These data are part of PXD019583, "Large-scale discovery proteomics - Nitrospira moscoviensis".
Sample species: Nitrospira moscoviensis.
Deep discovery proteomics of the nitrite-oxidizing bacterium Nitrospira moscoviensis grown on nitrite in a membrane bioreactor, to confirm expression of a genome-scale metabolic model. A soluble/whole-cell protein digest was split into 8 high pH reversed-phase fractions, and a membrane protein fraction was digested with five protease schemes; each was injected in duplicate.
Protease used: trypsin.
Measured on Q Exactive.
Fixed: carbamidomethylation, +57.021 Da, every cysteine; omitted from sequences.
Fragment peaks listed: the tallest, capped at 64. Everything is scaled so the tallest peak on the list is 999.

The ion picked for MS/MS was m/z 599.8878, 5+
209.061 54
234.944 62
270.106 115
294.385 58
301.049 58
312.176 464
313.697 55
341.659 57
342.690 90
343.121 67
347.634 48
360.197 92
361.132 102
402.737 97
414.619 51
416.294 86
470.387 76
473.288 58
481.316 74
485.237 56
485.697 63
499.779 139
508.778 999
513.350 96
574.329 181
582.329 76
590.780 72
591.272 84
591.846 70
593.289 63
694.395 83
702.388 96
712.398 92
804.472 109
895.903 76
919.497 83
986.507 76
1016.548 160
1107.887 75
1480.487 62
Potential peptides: {"DSGTIKPAAIHNGEGTCHYFHQTINAR": 0.90}
Mass error: -4.3 ppm
Bond coverage: 7 of 26
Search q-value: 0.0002
Order not shown by the fragments: D1-T4, I5-N12, G13-Y19, F20-H21, N25-R27
Explained peaks: 342.690: y6-H2O++ | 343.121: b4-H2O+ | 360.197: y3+ | 361.132: b4+ | 473.288: y4+ | 574.329: y5+ | 702.388: y6+ | 895.903: y15++ | 986.507: y8+